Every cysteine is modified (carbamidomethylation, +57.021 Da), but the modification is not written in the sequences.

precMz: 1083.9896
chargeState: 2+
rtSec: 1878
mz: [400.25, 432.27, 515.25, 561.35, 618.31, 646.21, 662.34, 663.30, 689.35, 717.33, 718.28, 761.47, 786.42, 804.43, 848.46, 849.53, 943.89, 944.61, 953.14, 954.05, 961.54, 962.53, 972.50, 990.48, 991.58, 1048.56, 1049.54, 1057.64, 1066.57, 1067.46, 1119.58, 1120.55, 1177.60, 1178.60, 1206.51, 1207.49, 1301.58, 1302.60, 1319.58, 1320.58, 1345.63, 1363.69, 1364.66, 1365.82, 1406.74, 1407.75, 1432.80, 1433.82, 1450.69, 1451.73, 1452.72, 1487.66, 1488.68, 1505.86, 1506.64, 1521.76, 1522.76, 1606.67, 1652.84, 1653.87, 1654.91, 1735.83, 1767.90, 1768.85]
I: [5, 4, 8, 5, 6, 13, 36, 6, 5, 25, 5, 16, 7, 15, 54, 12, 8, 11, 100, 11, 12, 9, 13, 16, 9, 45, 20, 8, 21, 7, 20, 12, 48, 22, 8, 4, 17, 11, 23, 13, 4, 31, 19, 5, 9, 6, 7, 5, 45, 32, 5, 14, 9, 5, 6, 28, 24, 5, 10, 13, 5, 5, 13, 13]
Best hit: YVHDMASWESLSVTEQER
Assignment confidence: 99%
Not ruled out: none in contention
PTMs: none | Monoisotopic mass: 2165.9688 Da | Error: -1.9 ppm | Organism: Mycobacterium tuberculosis | Neutral mass: 2165.965 Da
Fragment matches:
m/z 953.14: y16++
m/z 848.46: y7
m/z 1177.60: y10
m/z 1048.56: y9
m/z 1450.69: y12
m/z 662.34: y5
m/z 1451.73: y12 isotope
m/z 1363.69: y11
m/z 1521.76: y13
m/z 717.33: b6
m/z 1522.76: y13 isotope
m/z 1319.58: b11
m/z 1178.60: y10 isotope
m/z 1049.54: y9 isotope
m/z 1119.58: b9
m/z 1364.66: y11 isotope
m/z 1301.58: b11-H2O
m/z 761.47: y6
m/z 990.48: b8
m/z 804.43: b7
m/z 1487.66: b13-H2O
m/z 1320.58: b11 isotope
m/z 1768.85: y15 isotope
m/z 1767.90: y15
m/z 1653.87: y14 isotope
m/z 646.21: b5
m/z 972.50: b8-H2O
m/z 849.53: y7 isotope
m/z 961.54: y8
m/z 1120.55: b9 isotope
m/z 1302.60: b11-H2O isotope
m/z 1652.84: y14
m/z 1406.74: b12
m/z 991.58: b8 isotope
m/z 1488.68: b13-H2O isotope
m/z 962.53: y8 isotope
m/z 1206.51: b10
m/z 943.89: y16-H2O++
m/z 515.25: b4
m/z 786.42: b7-H2O
m/z 1432.80: y12-H2O
m/z 663.30: y5 isotope
m/z 618.31: a5
m/z 1407.75: b12 isotope
m/z 561.35: y4
m/z 1433.82: y12-H2O isotope
m/z 1606.67: b14
m/z 689.35: a6
m/z 1505.86: b13
m/z 1735.83: b15
m/z 718.28: b6 isotope
m/z 400.25: b3
m/z 1207.49: b10 isotope
m/z 432.27: y3
m/z 1345.63: y11-H2O

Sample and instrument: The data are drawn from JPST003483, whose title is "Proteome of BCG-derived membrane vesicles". The material is from Mycobacterium tuberculosis variant bovis BCG. Recorded for this sample: strain: BCG; material: membrane vesicles; extract: SDS-PAGE in-gel tryptic digest. Proteins were subjected to digestion with trypsin. What were the spectra measured on? LTQ Orbitrap Velos Pro. Fragment tolerance: 0.5 m/z.